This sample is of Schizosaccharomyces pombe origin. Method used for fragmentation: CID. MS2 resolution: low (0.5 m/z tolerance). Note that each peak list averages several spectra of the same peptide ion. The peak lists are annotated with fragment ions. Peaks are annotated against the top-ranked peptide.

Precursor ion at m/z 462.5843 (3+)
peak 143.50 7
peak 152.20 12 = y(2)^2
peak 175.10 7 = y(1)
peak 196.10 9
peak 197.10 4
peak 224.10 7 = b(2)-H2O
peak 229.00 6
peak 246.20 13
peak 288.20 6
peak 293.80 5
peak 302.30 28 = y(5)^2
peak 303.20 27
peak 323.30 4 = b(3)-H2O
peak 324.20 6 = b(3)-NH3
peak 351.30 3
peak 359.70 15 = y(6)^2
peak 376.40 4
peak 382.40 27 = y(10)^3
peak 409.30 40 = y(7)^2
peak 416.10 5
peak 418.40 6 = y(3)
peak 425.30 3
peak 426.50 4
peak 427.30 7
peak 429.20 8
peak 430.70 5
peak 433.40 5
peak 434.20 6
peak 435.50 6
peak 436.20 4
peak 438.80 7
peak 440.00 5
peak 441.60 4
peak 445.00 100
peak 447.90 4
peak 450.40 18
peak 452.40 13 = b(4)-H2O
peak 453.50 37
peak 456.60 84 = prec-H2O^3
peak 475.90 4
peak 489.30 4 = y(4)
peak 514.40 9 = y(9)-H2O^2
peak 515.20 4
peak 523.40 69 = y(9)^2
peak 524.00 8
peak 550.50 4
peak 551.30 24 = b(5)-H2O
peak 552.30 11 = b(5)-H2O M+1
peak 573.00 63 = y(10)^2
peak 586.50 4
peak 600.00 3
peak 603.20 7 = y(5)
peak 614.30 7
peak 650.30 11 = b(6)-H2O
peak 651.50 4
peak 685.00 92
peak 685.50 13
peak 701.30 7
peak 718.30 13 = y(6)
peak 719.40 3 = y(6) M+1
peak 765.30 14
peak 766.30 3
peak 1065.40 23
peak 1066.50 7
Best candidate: QIVEVVDNADKR 0.99
Modifications: none | Cleavages seen: 9 of 11 | Protein match: ATP-dependent RNA helicase dbp2 (dbp2, P24782)